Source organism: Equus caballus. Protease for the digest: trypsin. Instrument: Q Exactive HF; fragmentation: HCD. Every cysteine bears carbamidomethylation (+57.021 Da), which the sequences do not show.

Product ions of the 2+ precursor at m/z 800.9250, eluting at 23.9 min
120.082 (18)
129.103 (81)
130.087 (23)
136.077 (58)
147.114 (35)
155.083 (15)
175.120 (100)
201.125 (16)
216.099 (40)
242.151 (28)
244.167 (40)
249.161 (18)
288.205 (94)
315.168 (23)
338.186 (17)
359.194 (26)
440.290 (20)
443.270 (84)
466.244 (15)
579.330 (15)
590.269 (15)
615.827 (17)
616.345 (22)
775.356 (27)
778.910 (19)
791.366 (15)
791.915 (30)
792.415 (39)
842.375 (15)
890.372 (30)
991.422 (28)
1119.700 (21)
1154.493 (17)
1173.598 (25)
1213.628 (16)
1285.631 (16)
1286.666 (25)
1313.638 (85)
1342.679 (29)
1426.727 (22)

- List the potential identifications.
  IQEETDRLAQELR
Est. probability: 99%

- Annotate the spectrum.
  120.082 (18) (unknown)
129.103 (81) (unknown)
130.087 (23) (unknown)
136.077 (58) (unknown)
147.114 (35) (unknown)
155.083 (15) (unknown)
175.120 (100) (y1+)
201.125 (16) (unknown)
216.099 (40) (unknown)
242.151 (28) (b2+)
244.167 (40) (unknown)
249.161 (18) (unknown)
288.205 (94) (y2+)
315.168 (23) (unknown)
338.186 (17) (unknown)
359.194 (26) (unknown)
440.290 (20) (unknown)
443.270 (84) (y7++)
466.244 (15) (unknown)
579.330 (15) (unknown)
590.269 (15) (unknown)
615.827 (17) (y10++)
616.345 (22) (y5+)
775.356 (27) (unknown)
778.910 (19) (unknown)
791.366 (15) (unknown)
791.915 (30) (precursor-H2O++)
792.415 (39) (precursor-NH3++)
842.375 (15) (unknown)
890.372 (30) (unknown)
991.422 (28) (unknown)
1119.700 (21) (unknown)
1154.493 (17) (unknown)
1173.598 (25) (unknown)
1213.628 (16) (y10-NH3+)
1285.631 (16) (unknown)
1286.666 (25) (unknown)
1313.638 (85) (b11+)
1342.679 (29) (unknown)
1426.727 (22) (b12+)

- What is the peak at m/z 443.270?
  The ion observed at m/z 443.270 is y7++. It represents the last 7 residues (RLAQELR), charge 2+.

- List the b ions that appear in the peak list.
  b2, b11 and b12.

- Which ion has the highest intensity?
  mz=175.120; ion=y1+; description=the last residue (R), charge 1+